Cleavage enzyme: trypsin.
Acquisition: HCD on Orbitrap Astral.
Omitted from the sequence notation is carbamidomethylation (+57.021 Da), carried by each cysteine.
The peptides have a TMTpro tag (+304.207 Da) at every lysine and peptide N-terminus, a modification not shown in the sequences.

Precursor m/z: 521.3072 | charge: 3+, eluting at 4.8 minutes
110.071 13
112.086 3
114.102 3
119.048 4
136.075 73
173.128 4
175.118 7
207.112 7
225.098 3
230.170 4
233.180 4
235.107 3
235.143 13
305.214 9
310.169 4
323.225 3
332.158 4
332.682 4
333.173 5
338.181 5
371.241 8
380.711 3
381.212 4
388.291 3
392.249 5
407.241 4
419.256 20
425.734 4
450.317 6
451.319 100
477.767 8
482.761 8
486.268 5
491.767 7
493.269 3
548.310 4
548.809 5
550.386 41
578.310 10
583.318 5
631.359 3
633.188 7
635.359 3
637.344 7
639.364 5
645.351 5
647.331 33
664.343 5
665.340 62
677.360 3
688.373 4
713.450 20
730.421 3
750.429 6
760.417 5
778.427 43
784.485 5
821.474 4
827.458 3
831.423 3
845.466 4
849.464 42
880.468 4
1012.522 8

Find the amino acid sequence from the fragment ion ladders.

The precursor ion (m/z 521.3072, charge 3+) has a neutral mass of 1560.900 Da.

y ladder from the C-terminus, baseline water + proton = 19.018:
y1 451.319: +432.301 = K(+304.21)
y2 550.386: +99.067 = V
y3 713.450: +163.064 = Y
y4 784.485: +71.035 = A
Spacing between the final y ion and MH+: 777.42 = a stretch of undetermined residues

Reading from the N-terminal end, the b series starts at a proton (1.007):
b1 392.249: +391.242 = S with the terminal +304.21
b(n) 578.310: +186.061 = a mass that would fit W, or A + D, or E + G
b(n) 665.340: +87.030 = S
b(n) 778.427: +113.087 = L/I
b(n) 849.464: +71.037 = A
b(n) 1012.522: +163.058 = Y
MH+ minus water minus the last b ion: 531.37 = a mass that would fit K(+304.21) + V

What the steps support is S[186.061]SLAYVK; they leave the rest open. Read L as L or I.

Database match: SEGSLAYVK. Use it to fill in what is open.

186.061 Da is EG, whose residues add up to 186.064.
Total: 1560.901 Da calculated, 1560.900 Da from the precursor.

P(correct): 99%
Ions assigned: 451.32 (y1) | 136.08 (imm(Y)) | 665.34 (b4) | 778.43 (b5) | 849.46 (b6) | 550.39 (y2) | 647.33 (b4-H2O) | 713.45 (y3) | 578.31 (b3) | 305.21 (intact tag) | 1012.52 (b7) | 637.34 (a4) | 207.11 (int. AY-CO) | 750.43 (a5) | 760.42 (b5-H2O) | 784.49 (y4) | 392.25 (b1) | 235.11 (int. AY)